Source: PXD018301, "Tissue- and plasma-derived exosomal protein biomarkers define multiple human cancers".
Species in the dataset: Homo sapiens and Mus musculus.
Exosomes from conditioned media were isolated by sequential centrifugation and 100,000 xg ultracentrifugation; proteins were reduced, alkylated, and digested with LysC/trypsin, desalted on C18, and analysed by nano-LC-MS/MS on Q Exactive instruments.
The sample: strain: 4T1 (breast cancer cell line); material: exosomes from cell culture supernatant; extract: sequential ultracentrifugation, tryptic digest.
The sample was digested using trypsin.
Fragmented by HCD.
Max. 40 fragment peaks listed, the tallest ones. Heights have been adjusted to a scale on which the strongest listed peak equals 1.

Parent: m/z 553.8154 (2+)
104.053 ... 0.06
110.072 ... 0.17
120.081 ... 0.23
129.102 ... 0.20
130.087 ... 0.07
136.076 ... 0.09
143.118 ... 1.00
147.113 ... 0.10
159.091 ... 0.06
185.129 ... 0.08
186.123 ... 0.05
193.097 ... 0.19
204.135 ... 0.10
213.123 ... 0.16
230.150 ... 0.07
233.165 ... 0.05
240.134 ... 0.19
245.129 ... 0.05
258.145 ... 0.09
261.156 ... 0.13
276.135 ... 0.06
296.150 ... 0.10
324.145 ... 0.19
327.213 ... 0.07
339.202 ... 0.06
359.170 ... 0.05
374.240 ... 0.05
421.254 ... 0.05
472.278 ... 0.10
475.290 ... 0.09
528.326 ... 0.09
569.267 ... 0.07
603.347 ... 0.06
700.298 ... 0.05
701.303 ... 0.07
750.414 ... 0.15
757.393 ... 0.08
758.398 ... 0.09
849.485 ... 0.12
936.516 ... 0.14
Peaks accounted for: 147.113: y1 +K; 261.156: y2 +N; 374.240: y3 +I; 475.290: y4 +T; 603.347: y5 +Q; 750.414: y6 +F; 849.485: y7 +V; 936.516: y8 +S; 258.145: b2 +(cam)-LS; 129.102: y1-18; 130.087: y1-17; 240.134: b2-18; 339.202: b3-18; 143.118: a1; 230.150: a2; 276.135: internal FQ; 120.081: immonium F
Hits:
1. (cam)-LSVFQTINK | 0.85
Formula: C50H83N13O15
Precursor mass error: +2.8 ppm
Protein: Monocarboxylate transporter 1 (Slc16a1, P53986)
Position in protein: 236-244
Taxon: Mus musculus